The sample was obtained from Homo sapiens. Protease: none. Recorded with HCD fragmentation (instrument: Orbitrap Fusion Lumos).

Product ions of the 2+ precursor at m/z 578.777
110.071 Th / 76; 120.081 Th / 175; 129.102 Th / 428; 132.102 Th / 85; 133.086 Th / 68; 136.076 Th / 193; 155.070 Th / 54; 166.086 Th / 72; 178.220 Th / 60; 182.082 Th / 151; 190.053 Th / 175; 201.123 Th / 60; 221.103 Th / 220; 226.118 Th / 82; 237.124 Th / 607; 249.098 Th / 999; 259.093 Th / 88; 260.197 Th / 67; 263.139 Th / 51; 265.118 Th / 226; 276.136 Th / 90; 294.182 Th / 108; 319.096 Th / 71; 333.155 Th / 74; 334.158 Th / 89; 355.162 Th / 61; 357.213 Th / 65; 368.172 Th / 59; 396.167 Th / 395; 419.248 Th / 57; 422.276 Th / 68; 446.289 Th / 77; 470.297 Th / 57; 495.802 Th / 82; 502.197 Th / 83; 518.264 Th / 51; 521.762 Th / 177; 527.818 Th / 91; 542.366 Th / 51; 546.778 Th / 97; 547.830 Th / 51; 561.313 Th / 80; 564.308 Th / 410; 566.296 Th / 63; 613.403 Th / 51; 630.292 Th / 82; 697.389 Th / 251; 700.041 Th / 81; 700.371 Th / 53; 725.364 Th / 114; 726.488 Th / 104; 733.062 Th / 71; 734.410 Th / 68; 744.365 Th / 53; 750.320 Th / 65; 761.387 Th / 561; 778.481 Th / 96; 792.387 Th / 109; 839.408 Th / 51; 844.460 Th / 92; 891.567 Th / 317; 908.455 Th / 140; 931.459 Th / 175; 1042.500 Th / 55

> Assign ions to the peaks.
y1 132.102, y2 260.197, y6 761.387, y7 908.455, b2 249.098, b3 396.167, b6 750.320, y4-NH3 518.264, y6-CH4SO 697.389, y6-NH3 744.365, y7-CH4SO 844.460, a2 221.103, a3 368.172, p-CH4SO^2 546.778, int(PEQ) 355.162, int(PEQM(+15.99)) 502.197, int(PEQM(+15.99)K) 630.292, immonium H 110.071, immonium F 120.081

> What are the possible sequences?
#1 (-17.03)-QHFPEQM(+15.99)KL | almost certain

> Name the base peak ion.
The identity of the m/z 249.098 peak is b2: the first 2 residues (QH), charge 1+.

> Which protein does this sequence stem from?
TATA box-binding protein-associated factor RNA polymerase I subunit B (TAF1B, Q53T94), residues 250 to 258.

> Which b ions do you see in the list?
b2, b3 and b6.